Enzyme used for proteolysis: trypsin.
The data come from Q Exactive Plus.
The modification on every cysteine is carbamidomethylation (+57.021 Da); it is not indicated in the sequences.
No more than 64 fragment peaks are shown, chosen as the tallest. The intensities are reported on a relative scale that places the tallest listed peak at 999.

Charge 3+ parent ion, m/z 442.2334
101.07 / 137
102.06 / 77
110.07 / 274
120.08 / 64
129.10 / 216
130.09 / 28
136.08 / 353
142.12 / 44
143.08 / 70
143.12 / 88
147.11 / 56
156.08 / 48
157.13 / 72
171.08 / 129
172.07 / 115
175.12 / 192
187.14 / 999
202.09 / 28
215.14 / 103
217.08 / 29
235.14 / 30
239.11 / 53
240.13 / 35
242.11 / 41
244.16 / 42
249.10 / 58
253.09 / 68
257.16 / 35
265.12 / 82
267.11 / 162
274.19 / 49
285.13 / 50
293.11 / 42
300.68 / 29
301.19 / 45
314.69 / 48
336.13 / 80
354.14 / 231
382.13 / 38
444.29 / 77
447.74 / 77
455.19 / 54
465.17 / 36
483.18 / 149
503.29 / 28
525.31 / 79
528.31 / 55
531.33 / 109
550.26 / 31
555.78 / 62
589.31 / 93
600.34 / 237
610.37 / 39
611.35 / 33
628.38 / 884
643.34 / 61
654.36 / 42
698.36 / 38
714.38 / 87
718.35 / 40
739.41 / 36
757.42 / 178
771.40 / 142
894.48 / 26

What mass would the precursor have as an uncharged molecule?
M = (m/z − 1.00728) × 3 = 1323.678 Da.

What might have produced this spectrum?
TLTDHEPSGIVR (confident)

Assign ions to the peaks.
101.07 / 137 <none>
102.06 / 77 <imm. E>
110.07 / 274 <imm. H>
120.08 / 64 <none>
129.10 / 216 <none>
130.09 / 28 <none>
136.08 / 353 <none>
142.12 / 44 <none>
143.08 / 70 <none>
143.12 / 88 <none>
147.11 / 56 <none>
156.08 / 48 <none>
157.13 / 72 <none>
171.08 / 129 <none>
172.07 / 115 <none>
175.12 / 192 <y1>
187.14 / 999 <a2>
202.09 / 28 <none>
215.14 / 103 <b2>
217.08 / 29 <internal TD>
235.14 / 30 <none>
239.11 / 53 <internal HE-28>
240.13 / 35 <none>
242.11 / 41 <internal PSG>
244.16 / 42 <none>
249.10 / 58 <internal HE-18>
253.09 / 68 <internal DH>
257.16 / 35 <y2-17>
265.12 / 82 <none>
267.11 / 162 <internal HE>
274.19 / 49 <y2>
285.13 / 50 <none>
293.11 / 42 <none>
300.68 / 29 <none>
301.19 / 45 <none>
314.69 / 48 <y6^2+>
336.13 / 80 <internal TDH-18>
354.14 / 231 <internal TDH>
382.13 / 38 <internal DHE>
444.29 / 77 <y4>
447.74 / 77 <y8^2+>
455.19 / 54 <none>
465.17 / 36 <none>
483.18 / 149 <internal TDHE>
503.29 / 28 <none>
525.31 / 79 <none>
528.31 / 55 <none>
531.33 / 109 <y5>
550.26 / 31 <b5-18>
555.78 / 62 <y10^2+>
589.31 / 93 <none>
600.34 / 237 <none>
610.37 / 39 <y6-18>
611.35 / 33 <y6-17>
628.38 / 884 <y6>
643.34 / 61 <none>
654.36 / 42 <none>
698.36 / 38 <none>
714.38 / 87 <none>
718.35 / 40 <none>
739.41 / 36 <y7-18>
757.42 / 178 <y7>
771.40 / 142 <none>
894.48 / 26 <y8>

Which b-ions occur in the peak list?
b2.

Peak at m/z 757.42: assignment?
The ion y7 accounts for m/z 757.42: the last 7 residues (EPSGIVR), charge 1+.